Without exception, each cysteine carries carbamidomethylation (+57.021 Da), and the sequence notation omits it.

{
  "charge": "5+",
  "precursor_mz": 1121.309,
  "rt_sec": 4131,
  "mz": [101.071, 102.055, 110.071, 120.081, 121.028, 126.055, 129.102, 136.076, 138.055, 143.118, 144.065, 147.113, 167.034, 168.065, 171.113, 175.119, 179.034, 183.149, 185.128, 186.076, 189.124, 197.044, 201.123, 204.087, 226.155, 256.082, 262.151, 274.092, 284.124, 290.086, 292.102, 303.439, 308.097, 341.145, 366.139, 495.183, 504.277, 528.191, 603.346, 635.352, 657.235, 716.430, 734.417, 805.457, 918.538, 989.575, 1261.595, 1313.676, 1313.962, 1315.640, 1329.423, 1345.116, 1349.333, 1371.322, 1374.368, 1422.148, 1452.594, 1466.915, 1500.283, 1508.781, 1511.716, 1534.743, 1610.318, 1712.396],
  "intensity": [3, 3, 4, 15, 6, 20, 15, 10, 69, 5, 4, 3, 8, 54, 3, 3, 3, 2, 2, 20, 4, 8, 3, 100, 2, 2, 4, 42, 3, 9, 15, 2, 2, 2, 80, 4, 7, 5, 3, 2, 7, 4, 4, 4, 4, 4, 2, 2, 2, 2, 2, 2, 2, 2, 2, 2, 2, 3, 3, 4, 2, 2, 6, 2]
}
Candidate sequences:
1) VVHAVEVALATFNAESNGSYLQLVEISR carrying about 2586 Da of N-glycan of unsettled composition (90%)
Assignments:
immonium Q	101.07
immonium E	102.06
immonium H	110.07
immonium F	120.08
immonium Y	136.08
HexNAc fragment	138.06
internal AV-CO	143.12
HexNAc fragment	144.07
HexNAc-2H2O	168.07
internal AV	171.11
y1	175.12
internal AL	185.13
HexNAc-H2O	186.08
internal IS	201.12
HexNAc	204.09
y2	262.15
NeuGc-H2O	290.09
NeuGc	308.10
HexHexNAc	366.14
y4	504.28
Hex2HexNAc	528.19
y5	603.35
b6	635.35
y6	716.43
b7	734.42
b8	805.46
b9	918.54
b10	989.58
Y0++	1508.78
Y1++	1610.32

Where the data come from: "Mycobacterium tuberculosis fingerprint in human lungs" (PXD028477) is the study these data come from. The study's record names Homo sapiens and Mycobacterium tuberculosis H37Rv. EBC lyophilised; 35 µg protein in 5% SDS, TCEP/chloroacetamide, S-Trap trypsin digestion; nanoLC C18 50 cm, 60 min gradient, Q Exactive HF-X DDA top12 HCD; Mascot search against human and M. tuberculosis H37Rv. Sample conditions: material: exhaled breath condensate; extract: total protein, trypsin digest. The digesting enzyme was trypsin. The measurements were made on Q Exactive HF-X.